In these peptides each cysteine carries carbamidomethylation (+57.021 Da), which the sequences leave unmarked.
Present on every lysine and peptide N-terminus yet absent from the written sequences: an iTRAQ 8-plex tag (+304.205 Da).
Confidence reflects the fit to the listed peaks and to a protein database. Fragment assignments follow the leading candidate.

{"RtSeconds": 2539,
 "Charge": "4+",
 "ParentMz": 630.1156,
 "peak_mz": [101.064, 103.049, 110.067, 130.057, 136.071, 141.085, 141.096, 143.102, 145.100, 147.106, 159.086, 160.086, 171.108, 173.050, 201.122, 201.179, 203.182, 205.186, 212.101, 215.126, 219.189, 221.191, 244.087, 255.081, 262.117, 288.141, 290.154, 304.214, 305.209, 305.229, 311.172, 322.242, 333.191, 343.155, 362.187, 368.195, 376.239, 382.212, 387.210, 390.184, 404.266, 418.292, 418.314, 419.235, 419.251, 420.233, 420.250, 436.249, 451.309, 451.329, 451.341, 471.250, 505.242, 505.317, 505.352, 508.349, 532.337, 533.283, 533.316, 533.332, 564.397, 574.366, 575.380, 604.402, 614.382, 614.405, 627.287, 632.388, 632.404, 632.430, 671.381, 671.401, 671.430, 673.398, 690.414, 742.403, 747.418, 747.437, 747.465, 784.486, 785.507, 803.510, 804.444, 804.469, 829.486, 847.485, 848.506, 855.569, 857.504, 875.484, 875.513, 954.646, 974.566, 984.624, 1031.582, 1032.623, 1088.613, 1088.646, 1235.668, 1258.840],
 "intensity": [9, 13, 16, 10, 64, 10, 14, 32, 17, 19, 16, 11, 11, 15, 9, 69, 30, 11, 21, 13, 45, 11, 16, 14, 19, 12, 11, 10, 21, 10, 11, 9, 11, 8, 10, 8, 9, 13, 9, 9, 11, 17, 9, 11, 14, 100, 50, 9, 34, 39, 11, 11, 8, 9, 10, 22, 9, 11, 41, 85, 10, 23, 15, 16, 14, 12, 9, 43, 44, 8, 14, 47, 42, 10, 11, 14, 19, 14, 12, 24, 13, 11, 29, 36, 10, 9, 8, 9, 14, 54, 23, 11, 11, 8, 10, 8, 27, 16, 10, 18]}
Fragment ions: 420.233 [b1], 875.484 [b6], 671.401 [y3], 632.388 [b3], 533.316 [b2], 804.444 [b5], 784.486 [y4], 262.117 [internal GGF], 747.418 [b4], 604.402 [a3], 614.382 [y2], 857.504 [y15(2+)], 1031.582 [b8], 1235.668 [b10], 847.485 [a6], 848.506 [y15-H2O(2+)]
Peptide: DLVN(deam)GAVGGFVAGATVLGYK
Confidence: high
PTMs: deamidation on N4
Formula: C101[13C]14H185N27[15N]2O33
Calculated monoisotopic mass: 2516.4100 Da
Precursor error: +9.2 ppm
Protein match: Uncharacterized protein (Ahy_A06g026658, A0A444YHD0)
Taxon: Arachis hypogaea
Observed mass: 2516.433 Da
Residues whose order the peaks leave open: V7-G8, G9-F10, V11-V16, Y19-K20

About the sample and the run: The biological material was derived from Arachis hypogaea. Sample conditions: run type: fraction series; material: shell; extract: high-pH reversed-phase peptide fraction; itraq channels: mixed treatment conditions. The proteins had been digested by trypsin. Recorded on TripleTOF 5600.